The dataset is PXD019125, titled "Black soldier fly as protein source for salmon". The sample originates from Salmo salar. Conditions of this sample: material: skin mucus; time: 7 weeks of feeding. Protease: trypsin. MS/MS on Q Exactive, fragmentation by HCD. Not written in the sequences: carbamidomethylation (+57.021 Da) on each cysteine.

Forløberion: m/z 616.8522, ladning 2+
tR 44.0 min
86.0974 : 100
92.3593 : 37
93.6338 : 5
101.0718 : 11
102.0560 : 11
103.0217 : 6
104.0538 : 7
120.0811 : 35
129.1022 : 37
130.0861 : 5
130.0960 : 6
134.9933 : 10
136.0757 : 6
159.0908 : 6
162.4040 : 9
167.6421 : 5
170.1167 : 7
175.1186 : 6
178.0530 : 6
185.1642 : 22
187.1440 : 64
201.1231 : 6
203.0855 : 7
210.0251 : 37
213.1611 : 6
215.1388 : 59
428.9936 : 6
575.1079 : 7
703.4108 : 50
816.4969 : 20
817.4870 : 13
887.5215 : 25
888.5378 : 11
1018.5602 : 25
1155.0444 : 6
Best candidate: TLMALGSLAVTR, probability 0.90
PTMs: none; Calculated monoisotopic mass: 1231.6958 Da; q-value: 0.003; Residues the ladder does not order: T1-L2, G6-T11
Matched peaks:
86.0974 : 100 "Imm-L/I"
92.3593 : 37 "n/a"
93.6338 : 5 "n/a"
101.0718 : 11 "n/a"
102.0560 : 11 "n/a"
103.0217 : 6 "n/a"
104.0538 : 7 "Imm-M"
120.0811 : 35 "n/a"
129.1022 : 37 "n/a"
130.0861 : 5 "n/a"
130.0960 : 6 "n/a"
134.9933 : 10 "n/a"
136.0757 : 6 "n/a"
159.0908 : 6 "n/a"
162.4040 : 9 "n/a"
167.6421 : 5 "n/a"
170.1167 : 7 "n/a"
175.1186 : 6 "y1"
178.0530 : 6 "n/a"
185.1642 : 22 "n/a"
187.1440 : 64 "a2"
201.1231 : 6 "internal SL"
203.0855 : 7 "internal MA"
210.0251 : 37 "n/a"
213.1611 : 6 "n/a"
215.1388 : 59 "b2"
428.9936 : 6 "n/a"
575.1079 : 7 "n/a"
703.4108 : 50 "y7"
816.4969 : 20 "y8"
817.4870 : 13 "n/a"
887.5215 : 25 "y9"
888.5378 : 11 "n/a"
1018.5602 : 25 "y10"
1155.0444 : 6 "n/a"